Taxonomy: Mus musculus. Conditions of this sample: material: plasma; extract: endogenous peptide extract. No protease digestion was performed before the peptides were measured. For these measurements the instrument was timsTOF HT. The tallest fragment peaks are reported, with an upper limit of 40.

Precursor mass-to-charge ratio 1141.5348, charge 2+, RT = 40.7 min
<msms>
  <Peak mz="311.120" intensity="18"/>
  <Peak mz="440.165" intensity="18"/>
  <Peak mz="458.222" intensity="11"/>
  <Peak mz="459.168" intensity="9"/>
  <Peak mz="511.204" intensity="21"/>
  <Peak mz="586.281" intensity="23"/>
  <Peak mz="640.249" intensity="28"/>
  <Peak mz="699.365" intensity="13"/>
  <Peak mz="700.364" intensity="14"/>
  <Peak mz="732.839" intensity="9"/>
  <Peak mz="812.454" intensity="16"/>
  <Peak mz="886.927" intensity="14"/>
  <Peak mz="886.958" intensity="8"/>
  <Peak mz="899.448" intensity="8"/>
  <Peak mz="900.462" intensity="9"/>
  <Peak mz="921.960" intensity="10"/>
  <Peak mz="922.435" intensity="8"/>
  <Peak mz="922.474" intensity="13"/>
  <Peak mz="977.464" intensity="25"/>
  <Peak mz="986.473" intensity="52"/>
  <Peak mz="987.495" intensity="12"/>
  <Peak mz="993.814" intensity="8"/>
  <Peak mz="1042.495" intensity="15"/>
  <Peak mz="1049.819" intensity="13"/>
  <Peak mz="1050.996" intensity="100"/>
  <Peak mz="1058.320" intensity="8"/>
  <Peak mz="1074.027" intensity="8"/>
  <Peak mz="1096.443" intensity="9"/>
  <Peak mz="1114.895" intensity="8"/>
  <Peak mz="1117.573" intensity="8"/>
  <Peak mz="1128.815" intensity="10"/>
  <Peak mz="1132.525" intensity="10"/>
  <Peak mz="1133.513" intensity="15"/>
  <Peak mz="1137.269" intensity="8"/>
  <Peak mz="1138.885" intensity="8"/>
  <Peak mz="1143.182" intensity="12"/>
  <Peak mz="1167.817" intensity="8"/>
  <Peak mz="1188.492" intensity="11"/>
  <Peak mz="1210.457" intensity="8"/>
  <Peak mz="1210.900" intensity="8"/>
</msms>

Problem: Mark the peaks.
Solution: 1050.996: b18 2+, 986.473: b17 2+, 640.249: y5, 977.464: b17-H2O 2+, 586.281: b5, 511.204: y4, 440.165: y3, 311.120: y2, 812.454: b7, 1042.495: b18-NH3 2+, 699.365: b6, 458.222: b4, 921.960: b16 2+, 1132.525: precursor-H2O 2+

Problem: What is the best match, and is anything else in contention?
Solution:
1. TDLQQILESEKDLEEAEEY (near certain, 99%)